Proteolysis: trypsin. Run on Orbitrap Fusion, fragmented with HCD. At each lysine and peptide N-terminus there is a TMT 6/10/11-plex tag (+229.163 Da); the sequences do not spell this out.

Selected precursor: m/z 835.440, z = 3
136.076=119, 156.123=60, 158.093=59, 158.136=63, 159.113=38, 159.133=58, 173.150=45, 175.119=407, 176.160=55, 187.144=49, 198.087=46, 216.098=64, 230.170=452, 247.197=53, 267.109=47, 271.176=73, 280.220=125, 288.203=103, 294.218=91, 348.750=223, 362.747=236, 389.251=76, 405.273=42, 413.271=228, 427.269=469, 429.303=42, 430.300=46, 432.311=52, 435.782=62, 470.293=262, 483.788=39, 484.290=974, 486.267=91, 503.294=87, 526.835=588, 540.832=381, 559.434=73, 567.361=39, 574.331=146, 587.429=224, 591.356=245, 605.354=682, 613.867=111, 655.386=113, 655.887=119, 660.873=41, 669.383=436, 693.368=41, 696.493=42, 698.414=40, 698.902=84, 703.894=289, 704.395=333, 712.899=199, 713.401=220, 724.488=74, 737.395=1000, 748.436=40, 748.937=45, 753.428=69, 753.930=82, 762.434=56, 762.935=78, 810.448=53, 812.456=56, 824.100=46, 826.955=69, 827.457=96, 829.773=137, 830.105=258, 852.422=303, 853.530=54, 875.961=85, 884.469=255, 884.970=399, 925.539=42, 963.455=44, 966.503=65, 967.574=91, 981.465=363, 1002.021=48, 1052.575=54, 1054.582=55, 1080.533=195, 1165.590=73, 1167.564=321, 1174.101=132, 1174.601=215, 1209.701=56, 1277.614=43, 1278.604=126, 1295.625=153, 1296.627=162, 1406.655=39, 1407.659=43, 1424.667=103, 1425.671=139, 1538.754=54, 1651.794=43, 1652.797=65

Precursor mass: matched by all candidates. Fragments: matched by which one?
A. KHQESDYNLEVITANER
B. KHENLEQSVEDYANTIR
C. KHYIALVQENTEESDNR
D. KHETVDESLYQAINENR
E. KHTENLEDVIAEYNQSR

Option B, KHENLEQSVEDYANTIR. Matched ions (b and y): 7 for A, 29 for B, 6 for C, 9 for D and 11 for E.

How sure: near certain
Fragment ions:
m/z 737.40: y6
m/z 484.29: b4++
m/z 605.35: b6++
m/z 427.27: b3++
m/z 230.17: cleaved tag
m/z 669.38: b7++
m/z 175.12: y1
m/z 884.97: b11++ M+1
m/z 540.83: b5++
m/z 981.47: y8
m/z 704.40: b8-H2O++ M+1
m/z 1167.56: y10
m/z 852.42: y7
m/z 703.89: b8-H2O++
m/z 830.11: precursor-NH3+++ M+1
m/z 884.47: b11++
m/z 362.75: b2++
m/z 587.43: b1
m/z 713.40: b8++ M+1
m/z 712.90: b8++
m/z 1080.53: y9
m/z 1296.63: y11 M+1
m/z 1295.63: y11
m/z 574.33: y5
m/z 1425.67: y12 M+1
m/z 829.77: precursor-NH3+++
m/z 1278.60: y11-NH3
m/z 136.08: imm. Y
m/z 288.20: y2
m/z 1424.67: y12
m/z 827.46: b10++ M+1
m/z 486.27: y4-NH3
m/z 967.57: b4
m/z 294.22: b1++
m/z 503.29: y4
m/z 875.96: b11-NH3++
m/z 753.93: b9-H2O++ M+1
m/z 762.94: b9++ M+1
m/z 389.25: y3
m/z 724.49: b2
m/z 559.43: a1
m/z 271.18: y2-NH3
m/z 826.96: b10++
m/z 753.43: b9-H2O++
m/z 1652.80: y14 M+1
m/z 216.10: QS internal
m/z 158.09: y1-NH3
m/z 1209.70: b6
m/z 762.43: b9++
m/z 853.53: b3
m/z 267.11: HE internal
m/z 198.09: QS-H2O internal
m/z 963.46: y8-H2O
m/z 1407.66: y12-H2O M+1
m/z 1651.79: y14
m/z 1277.61: y11-H2O
m/z 696.49: a2
m/z 660.87: b7-NH3++
m/z 1406.66: y12-H2O